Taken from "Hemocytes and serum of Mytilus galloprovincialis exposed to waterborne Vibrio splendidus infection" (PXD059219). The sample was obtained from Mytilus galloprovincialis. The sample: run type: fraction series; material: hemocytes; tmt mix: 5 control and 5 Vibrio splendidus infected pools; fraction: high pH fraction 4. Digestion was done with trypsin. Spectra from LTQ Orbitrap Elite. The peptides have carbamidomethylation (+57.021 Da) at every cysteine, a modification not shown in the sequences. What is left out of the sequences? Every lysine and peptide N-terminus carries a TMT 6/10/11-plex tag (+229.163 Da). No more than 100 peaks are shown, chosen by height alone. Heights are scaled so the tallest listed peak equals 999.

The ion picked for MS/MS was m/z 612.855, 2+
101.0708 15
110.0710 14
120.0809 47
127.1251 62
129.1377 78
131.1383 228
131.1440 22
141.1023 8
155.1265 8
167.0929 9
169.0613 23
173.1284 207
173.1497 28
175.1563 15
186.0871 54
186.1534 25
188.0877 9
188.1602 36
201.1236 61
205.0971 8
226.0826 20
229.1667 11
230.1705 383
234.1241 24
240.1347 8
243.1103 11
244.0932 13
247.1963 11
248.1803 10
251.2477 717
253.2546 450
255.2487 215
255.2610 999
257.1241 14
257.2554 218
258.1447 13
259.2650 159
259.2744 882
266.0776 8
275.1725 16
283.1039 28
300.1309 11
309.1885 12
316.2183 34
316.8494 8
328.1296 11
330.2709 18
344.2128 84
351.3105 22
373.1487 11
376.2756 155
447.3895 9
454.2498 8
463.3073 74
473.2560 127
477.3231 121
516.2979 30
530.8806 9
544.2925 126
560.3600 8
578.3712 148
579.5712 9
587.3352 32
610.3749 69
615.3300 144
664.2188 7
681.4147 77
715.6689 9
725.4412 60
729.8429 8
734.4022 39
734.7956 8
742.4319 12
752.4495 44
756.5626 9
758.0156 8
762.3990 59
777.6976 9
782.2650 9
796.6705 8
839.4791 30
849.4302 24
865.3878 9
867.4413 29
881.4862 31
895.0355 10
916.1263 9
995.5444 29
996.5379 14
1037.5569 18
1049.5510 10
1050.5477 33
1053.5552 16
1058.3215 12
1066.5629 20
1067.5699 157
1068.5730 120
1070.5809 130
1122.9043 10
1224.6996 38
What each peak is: 376.28 is y1+ +K, 463.31 is y2+ +S, 610.37 is y3+ +F, 681.41 is y4+ +A, 752.45 is y5+ +A, 881.49 is y6+ +E, 344.21 is b1+ +N, 473.26 is b2+ +E, 544.29 is b3+ +A, 615.33 is b4+ +A, 762.40 is b5+ +F, 849.43 is b6+ +S, 316.22 is a1+, 516.30 is a3+, 587.34 is a4+, 734.40 is a5+, 1224.70 is p+, 120.08 is imm. F, 230.17 is cleaved tag, 127.13 is reporter ion, 129.14 is reporter ion, 131.14 is reporter ion, 131.14 is reporter ion
Plausible peptides:
1. NEAAFSK (0.99)
Modified residues: only the fixed ones
Calculated mass: 1223.6916 Da
Bonds covered: 6 of 6
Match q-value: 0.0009
Precursor neutral mass: 1223.695 Da
Residues whose order the peaks leave open: none